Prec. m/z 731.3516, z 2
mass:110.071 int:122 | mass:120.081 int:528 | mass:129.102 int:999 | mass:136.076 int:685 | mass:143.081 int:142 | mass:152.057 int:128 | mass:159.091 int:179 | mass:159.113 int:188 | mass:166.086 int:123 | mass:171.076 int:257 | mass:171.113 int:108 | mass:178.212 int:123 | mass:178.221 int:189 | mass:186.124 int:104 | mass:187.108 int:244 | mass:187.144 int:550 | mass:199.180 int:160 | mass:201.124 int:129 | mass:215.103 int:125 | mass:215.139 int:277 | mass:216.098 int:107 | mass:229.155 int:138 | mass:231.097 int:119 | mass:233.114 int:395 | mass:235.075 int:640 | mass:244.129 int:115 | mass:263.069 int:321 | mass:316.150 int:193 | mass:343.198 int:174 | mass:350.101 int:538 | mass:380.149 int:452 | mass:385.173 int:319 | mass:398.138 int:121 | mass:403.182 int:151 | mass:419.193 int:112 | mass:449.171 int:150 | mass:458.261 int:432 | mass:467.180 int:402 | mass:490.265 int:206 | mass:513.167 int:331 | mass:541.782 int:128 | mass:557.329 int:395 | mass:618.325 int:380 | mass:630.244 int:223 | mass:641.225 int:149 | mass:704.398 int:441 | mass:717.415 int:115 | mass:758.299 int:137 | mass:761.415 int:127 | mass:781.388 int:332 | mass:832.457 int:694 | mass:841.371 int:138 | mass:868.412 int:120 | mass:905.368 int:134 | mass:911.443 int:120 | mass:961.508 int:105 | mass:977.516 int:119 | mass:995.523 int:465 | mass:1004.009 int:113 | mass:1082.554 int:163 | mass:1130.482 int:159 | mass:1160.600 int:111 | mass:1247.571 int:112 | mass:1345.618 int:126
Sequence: TLKDVFGAYSM(+15.99)DV 99%
Elemental formula: C65H100N14O22S | Calculated mass: 1460.6857 Da | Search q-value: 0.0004 | Source protein: Cytochrome P450 3A4 (CYP3A4, P08684) | Order not fixed by the main ion series: T1-L2, K3-D4, D12-V13
Fragment annotation:
120.081	imm. F
136.076	imm. Y
187.144	a2
215.103	y2-H2O
215.139	b2
233.114	y2
235.075	int. SM(+15.99)
244.129	int. KD
263.069	int. M(+15.99)D
316.150	y3-CH4SO
343.198	int. KDV
350.101	int. SM(+15.99)D
380.149	y3
398.138	int. YSM(+15.99)
403.182	y4-CH4SO
419.193	int. DVFG
449.171	y4-H2O
458.261	b4
467.180	y4
490.265	int. KDVF
513.167	int. YSM(+15.99)D
541.782	b10^2
557.329	b5
630.244	y5
704.398	b6
758.299	y7
761.415	b7
832.457	b8
841.371	y8-CH4SO
905.368	y8
977.516	b9-H2O
995.523	b9
1082.554	b10
1247.571	y11

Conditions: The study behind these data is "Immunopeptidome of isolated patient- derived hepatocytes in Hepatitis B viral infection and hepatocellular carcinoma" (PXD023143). Sample organism: Homo sapiens. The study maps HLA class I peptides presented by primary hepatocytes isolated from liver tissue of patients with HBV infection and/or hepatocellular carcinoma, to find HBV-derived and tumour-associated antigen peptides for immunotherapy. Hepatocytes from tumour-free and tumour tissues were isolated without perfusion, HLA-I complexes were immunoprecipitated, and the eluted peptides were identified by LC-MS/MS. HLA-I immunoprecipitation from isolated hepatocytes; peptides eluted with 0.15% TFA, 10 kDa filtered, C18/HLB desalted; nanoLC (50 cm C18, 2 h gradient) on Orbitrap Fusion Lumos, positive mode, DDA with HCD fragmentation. Experimental condition: extract: HLA-I bound peptides (immunoprecipitation). These are peptides measured without any protease digest. Spectra from Orbitrap Fusion Lumos, fragmentation method HCD.